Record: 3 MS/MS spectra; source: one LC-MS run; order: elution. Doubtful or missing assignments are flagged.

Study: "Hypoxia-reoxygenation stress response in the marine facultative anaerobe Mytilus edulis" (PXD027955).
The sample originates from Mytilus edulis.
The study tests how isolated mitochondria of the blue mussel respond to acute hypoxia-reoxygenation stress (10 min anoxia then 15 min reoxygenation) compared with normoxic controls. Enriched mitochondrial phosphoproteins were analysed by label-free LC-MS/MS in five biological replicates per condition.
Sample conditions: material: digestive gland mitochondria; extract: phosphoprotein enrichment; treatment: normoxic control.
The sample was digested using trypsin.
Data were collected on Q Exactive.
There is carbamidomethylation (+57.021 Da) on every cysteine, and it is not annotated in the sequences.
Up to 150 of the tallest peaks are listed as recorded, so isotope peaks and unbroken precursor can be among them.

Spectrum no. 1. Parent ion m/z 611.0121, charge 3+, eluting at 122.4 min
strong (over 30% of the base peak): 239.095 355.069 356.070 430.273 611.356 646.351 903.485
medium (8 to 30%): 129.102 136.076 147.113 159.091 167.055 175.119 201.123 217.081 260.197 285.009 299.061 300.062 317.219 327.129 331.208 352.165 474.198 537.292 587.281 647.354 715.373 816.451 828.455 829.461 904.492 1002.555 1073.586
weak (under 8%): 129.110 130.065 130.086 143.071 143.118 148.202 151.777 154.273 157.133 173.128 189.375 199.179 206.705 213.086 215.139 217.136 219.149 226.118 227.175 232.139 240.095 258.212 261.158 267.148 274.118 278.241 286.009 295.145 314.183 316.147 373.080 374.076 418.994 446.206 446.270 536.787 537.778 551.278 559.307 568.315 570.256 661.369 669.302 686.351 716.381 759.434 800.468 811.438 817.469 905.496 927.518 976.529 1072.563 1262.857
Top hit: KLPDNFLVSGLSEVVGR selected as M+1
Posterior probability: 0.99
Calculated mass: 1829.0047 Da | Intensity explained: 41% | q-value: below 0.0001 | Measured neutral mass: 1830.014 Da (M+1 peak)
Peaks accounted for: {"175.119": "y(1)", "232.139": "y(2)", "331.208": "y(3)", "430.273": "y(4)", "559.307": "y(5)", "646.351": "y(6)", "759.434": "y(7)", "816.451": "y(8)", "903.485": "y(9)", "1002.555": "y(10)", "568.315": "b(5)", "715.373": "b(6)", "828.455": "b(7)", "927.518": "b(8)", "314.183": "y(3)-NH3", "551.278": "b(5)-NH3", "811.438": "b(7)-NH3", "800.468": "a(7)", "316.147": "int SEV", "327.129": "int PDN", "474.198": "int PDNF", "587.281": "int PDNFL", "686.351": "int PDNFLV", "647.354": "y(6) 13C", "716.381": "b(6) 13C", "829.461": "b(7) 13C", "904.492": "y(9) 13C", "905.496": "y(9) 13C2"}

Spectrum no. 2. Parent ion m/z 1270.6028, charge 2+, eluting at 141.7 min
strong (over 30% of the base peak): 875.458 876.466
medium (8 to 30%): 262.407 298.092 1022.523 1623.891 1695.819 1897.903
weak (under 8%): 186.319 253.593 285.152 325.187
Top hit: AANSLADPEEYENLFPGFVEAQK selected as M+1
Posterior probability: 0.40
Could also be: AANSLADPEEYEN[Deamidated]LFPGFVEAQK, 0.15; something else, 0.45
Measured neutral mass: 2539.191 Da (M+1 peak)
Peaks accounted for under the best match: {"875.458": "y(8)", "1022.523": "y(9)", "876.466": "y(8) 13C"}

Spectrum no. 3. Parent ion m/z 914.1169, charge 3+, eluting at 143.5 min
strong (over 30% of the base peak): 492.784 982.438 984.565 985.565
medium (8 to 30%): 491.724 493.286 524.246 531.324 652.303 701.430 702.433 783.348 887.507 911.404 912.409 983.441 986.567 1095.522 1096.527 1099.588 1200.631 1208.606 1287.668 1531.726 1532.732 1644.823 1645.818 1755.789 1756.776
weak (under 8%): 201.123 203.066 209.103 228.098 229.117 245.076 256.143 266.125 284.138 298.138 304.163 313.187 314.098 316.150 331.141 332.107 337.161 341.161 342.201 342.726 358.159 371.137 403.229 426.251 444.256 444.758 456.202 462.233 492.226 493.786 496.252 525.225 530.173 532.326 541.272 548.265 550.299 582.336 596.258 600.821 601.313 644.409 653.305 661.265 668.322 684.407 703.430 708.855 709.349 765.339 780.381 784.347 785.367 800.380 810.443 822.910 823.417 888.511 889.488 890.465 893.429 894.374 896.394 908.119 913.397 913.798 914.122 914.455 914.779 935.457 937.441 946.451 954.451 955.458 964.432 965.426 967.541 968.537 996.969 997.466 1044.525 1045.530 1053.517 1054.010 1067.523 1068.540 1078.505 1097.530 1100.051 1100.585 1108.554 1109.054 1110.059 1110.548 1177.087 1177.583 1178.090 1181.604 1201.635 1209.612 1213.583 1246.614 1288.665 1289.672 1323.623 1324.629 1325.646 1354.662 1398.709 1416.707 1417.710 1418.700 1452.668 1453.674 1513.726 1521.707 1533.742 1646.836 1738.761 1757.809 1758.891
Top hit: DSIAAQMQHILDESTDPWGIKVER selected as M+1
Posterior probability: 0.99
Calculated mass: 2738.3334 Da | Intensity explained: 77% | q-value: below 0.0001 | Measured neutral mass: 2739.329 Da (M+1 peak)
Peaks accounted for: {"304.163": "y(2)", "403.229": "y(3)", "531.324": "y(4)", "644.409": "y(5)", "701.430": "y(6)", "887.507": "y(7)", "444.256": "y(7)++", "984.565": "y(8)", "492.784": "y(8)++", "1099.588": "y(9)", "550.299": "y(9)++", "1200.631": "y(10)", "600.821": "y(10)++", "1287.668": "y(11)", "1416.707": "y(12)", "708.855": "y(12)++", "1531.726": "y(13)", "1644.823": "y(14)", "822.910": "y(14)++", "1177.087": "y(20)++", "203.066": "b(2)", "316.150": "b(3)", "982.438": "b(9)", "491.724": "b(9)++", "1095.522": "b(10)", "548.265": "b(10)++", "1208.606": "b(11)", "1323.623": "b(12)", "1452.668": "b(13)", "1755.789": "b(16)", "684.407": "y(6)-NH3", "967.541": "y(8)-NH3", "1398.709": "y(12)-H2O", "1513.726": "y(13)-H2O", "1068.540": "y(18)-H2O++", "298.138": "b(3)-H2O", "964.432": "b(9)-H2O", "1078.505": "b(10)-NH3", "1521.707": "b(14)-H2O", "1738.761": "b(16)-NH3", "954.451": "a(9)", "1067.523": "a(10)", "908.119": "parent-NH3+++", "201.123": "int SI", "229.117": "int LD", "245.076": "int DE", "256.143": "int PW-CO", "266.125": "int QH", "284.138": "int PW", "314.098": "int DES-H2O", "331.141": "int AQM", "332.107": "int DES", "341.161": "int PWG", "342.201": "int ILD", "358.159": "int LDE", "525.225": "int QMQH", "582.336": "int PWGIK", "444.758": "y(7)++ 13C", "492.226": "b(9)++ 13C", "493.286": "y(8)++ 13C", "493.786": "y(8)++ 13C2", "532.326": "y(4) 13C", "702.433": "y(6) 13C", "703.430": "y(6) 13C2", "823.417": "y(14)++ 13C", "888.511": "y(7) 13C", "955.458": "a(9) 13C", "965.426": "b(9)-H2O 13C", "968.537": "y(8)-NH3 13C", "983.441": "b(9) 13C", "985.565": "y(8) 13C", "986.567": "y(8) 13C2", "1096.527": "b(10) 13C", "1097.530": "b(10) 13C2", "1100.585": "y(9) 13C", "1177.583": "y(20)++ 13C", "1178.090": "y(20)++ 13C2", "1201.635": "y(10) 13C", "1209.612": "b(11) 13C", "1288.665": "y(11) 13C", "1289.672": "y(11) 13C2", "1324.629": "b(12) 13C", "1417.710": "y(12) 13C", "1453.674": "b(13) 13C", "1532.732": "y(13) 13C", "1533.742": "y(13) 13C2", "1645.818": "y(14) 13C"}